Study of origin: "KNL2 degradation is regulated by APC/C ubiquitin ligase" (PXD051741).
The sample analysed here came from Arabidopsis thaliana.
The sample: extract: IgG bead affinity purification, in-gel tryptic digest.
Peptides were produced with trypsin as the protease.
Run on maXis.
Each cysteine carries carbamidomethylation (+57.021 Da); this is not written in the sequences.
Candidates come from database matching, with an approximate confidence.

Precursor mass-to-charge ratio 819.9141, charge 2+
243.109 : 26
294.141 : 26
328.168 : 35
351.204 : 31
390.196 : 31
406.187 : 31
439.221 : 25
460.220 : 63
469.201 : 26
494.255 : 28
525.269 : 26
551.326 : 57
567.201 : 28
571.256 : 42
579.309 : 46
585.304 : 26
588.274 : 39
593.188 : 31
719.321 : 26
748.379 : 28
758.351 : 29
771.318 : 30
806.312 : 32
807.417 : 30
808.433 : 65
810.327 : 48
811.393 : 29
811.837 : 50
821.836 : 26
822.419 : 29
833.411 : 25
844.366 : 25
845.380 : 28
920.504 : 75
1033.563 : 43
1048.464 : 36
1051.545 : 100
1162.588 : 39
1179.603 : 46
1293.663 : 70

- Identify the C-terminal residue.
  That is lysine (K).

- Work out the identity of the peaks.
  y3+ +GFK 351.204, y5+ +LD 579.309, y7+ +VE 807.417, y8+ +L 920.504, y9+ +M 1051.545, y10+ +Q 1179.603, y11+ +N 1293.663, b4+ 460.220, b5+ +Q 588.274, b6+ +M 719.321, y10-NH3+ 1162.588, b3-H2O+ 328.168, b5-NH3+ 571.256, p-NH3++ 811.393, NQ internal 243.109

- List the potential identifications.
  MTLNQMLVELDGFK
Assignment confidence: firm

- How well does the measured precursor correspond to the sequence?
  Using the theoretical m/z of 819.9151, one obtains an error of -1.3 ppm.

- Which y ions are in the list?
  y3, y5, y7, y8, y9, y10 and y11.

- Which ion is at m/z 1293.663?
  What appears at m/z 1293.663 is y11+, namely the last 11 residues (NQMLVELDGFK), charge 1+.